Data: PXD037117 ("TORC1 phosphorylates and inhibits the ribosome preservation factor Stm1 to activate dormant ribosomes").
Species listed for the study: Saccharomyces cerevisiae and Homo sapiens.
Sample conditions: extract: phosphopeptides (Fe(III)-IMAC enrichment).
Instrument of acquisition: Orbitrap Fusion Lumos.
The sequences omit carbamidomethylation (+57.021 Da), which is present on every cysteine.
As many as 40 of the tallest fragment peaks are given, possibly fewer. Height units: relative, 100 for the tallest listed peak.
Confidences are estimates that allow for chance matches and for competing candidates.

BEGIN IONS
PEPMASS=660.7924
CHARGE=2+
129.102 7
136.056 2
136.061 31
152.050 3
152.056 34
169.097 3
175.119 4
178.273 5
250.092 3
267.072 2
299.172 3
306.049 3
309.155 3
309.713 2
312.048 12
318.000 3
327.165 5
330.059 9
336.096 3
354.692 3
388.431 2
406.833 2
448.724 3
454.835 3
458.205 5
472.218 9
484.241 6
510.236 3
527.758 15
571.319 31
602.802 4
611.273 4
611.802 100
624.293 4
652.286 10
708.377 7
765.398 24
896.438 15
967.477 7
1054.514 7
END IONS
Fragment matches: 175.119 is y1 +R, 571.319 is y5, 708.377 is y6 +H, 354.692 is y6^2, 765.398 is y7 +G, 896.438 is y8 +M, 448.724 is y8^2, 967.477 is y9 +A, 484.241 is y9^2, 1054.514 is y10 +S, 527.758 is y10^2, 267.072 is b2 +S[+79.9663]V, 169.097 is b2-H3PO4, 336.096 is b3-H2O, 327.165 is b4-H3PO4, 458.205 is b5-H3PO4, 611.802 is precursor-H3PO4^2
Sequence: S[+79.9663]VSAMGHPAVER (prob. 0.99)
Chemical formula: C51H86N17O20PS
Error: +0.7 ppm
Bond coverage: 7 of 11
Observed mass: 1319.570 Da
Residues whose order the peaks leave open: S1-V2, P8-E11